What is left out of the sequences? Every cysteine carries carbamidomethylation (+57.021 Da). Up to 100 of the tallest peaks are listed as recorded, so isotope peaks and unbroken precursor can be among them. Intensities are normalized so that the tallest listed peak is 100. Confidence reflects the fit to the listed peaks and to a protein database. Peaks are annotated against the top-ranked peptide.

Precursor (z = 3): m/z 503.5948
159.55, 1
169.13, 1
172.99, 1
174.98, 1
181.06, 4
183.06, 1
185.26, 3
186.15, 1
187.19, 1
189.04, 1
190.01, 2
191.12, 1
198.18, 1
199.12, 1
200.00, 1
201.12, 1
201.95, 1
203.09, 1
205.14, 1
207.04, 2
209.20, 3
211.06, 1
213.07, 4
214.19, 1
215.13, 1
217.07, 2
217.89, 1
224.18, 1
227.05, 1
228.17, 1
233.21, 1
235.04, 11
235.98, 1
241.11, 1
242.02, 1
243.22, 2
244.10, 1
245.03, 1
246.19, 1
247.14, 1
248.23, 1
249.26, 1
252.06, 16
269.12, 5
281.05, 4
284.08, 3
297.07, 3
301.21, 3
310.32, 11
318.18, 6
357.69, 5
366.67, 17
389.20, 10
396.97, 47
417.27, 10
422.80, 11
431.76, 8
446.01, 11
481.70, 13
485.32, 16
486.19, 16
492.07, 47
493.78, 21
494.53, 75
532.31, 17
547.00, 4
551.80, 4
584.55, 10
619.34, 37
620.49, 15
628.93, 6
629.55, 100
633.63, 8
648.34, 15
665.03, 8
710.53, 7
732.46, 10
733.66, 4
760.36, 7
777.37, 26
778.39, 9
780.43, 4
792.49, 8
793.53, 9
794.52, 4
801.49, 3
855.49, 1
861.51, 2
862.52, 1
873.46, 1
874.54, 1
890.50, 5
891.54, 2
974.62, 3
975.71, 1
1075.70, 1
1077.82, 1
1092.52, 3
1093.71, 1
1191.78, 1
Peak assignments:
181.06	y1 +R(+6)
318.18	y2 +H
417.27	y3 +V
209.20	y3(2+)
532.31	y4 +D
619.34	y5 +S
310.32	y5(2+)
732.46	y6 +L
366.67	y6(2+)
861.51	y7 +E
974.62	y8 +L
629.55	y10(2+) +PW
252.06	b2 +NH
648.34	b5 +PWL
777.37	b6 +E
389.20	b6(2+)
890.50	b7 +L
446.01	b7(2+)
1092.52	b9 +SD
547.00	b9(2+)
665.03	b11(2+) +VH
301.21	y2-NH3
357.69	y6-H2O(2+)
235.04	b2-NH3
760.36	b6-NH3
620.49	y5 isotope
778.39	b6 isotope
862.52	y7 isotope
891.54	b7 isotope
975.71	y8 isotope
1093.71	b9 isotope
Likeliest peptide: NHPWLELSDVHR(+6)
Reliability: almost certain, 99%
Molecular formula: C61[13C]6H99N21O19 | Theoretical neutral mass: 1507.7627 Da | Mass error: -0.1 ppm | Share of listed intensity explained: 49% | Bonds covered: 9 of 11 | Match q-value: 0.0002 | Source protein: Polymerase delta-interacting protein 2 (POLDIP2, Q9Y2S7)

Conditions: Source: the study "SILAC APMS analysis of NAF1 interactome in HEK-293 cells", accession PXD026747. The biological material was derived from Homo sapiens. The sample: strain: Flp-In T-REx 293; material: cells; time: 3 h induction. enzyme=trypsin. Spectrometer: LTQ Orbitrap Elite. Fragment tolerance: 0.5 m/z.